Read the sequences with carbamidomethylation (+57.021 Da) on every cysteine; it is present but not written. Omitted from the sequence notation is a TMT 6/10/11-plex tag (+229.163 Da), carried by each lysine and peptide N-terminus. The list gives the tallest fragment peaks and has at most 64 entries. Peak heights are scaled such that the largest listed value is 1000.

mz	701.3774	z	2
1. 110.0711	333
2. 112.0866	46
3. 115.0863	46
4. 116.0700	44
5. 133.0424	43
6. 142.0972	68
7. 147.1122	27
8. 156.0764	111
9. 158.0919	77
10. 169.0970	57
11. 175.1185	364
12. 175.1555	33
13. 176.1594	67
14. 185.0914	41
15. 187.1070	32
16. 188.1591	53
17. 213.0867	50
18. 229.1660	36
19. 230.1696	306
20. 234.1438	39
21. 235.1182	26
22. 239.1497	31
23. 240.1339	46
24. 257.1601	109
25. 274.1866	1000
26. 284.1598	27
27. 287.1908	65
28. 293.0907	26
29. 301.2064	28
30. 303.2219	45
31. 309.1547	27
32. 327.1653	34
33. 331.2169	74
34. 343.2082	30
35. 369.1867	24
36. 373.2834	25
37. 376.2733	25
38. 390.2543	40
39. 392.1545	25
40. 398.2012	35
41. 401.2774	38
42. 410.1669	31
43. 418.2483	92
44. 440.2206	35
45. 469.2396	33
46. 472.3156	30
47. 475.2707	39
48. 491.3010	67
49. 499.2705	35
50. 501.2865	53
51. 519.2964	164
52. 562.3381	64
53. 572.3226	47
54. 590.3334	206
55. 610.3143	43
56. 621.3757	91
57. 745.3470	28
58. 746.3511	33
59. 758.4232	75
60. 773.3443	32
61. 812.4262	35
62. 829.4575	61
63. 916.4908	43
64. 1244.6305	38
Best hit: TSTAPAASPN(+0.98)VR (secure, 99%)
Modifications: deamidation on N10; Elemental formula: C56[13C]4H101N16[15N]O21; Mass error: -4.3 ppm; Matched intensity: 65%; Backbone bonds with an ion: 9 of 11; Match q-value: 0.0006; Organism: Homo sapiens
Peak assignments: 112.09 imm R-NH3, 158.09 y1-NH3, 169.10 int. AP, 175.12 y1, 185.09 int. SP, 213.09 int. PN(+0.98), 230.17 cleaved tag, 240.13 int. APA, 257.16 y2-NH3, 274.19 y2, 303.22 a1, 327.17 int. PAAS, 331.22 b1, 390.25 a2, 398.20 y8-NH3^2+, 418.25 b2, 469.24 y4-NH3, 491.30 a3, 501.29 b3-H2O, 519.30 b3, 562.34 a4, 572.32 b4-H2O, 590.33 b4, 758.42 b6, 812.43 y8, 829.46 b7, 916.49 b8

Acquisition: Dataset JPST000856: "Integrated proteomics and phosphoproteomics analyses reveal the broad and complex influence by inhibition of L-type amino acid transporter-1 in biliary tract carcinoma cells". The sample material stems from Homo sapiens. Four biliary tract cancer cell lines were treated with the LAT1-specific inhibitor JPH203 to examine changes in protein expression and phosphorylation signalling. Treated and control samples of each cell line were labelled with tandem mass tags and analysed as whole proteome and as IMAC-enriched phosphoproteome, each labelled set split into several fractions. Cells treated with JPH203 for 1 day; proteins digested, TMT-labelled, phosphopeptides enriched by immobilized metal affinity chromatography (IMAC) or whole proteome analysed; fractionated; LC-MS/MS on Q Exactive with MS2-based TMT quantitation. The proteins underwent trypsin digestion. The instrument was Q Exactive.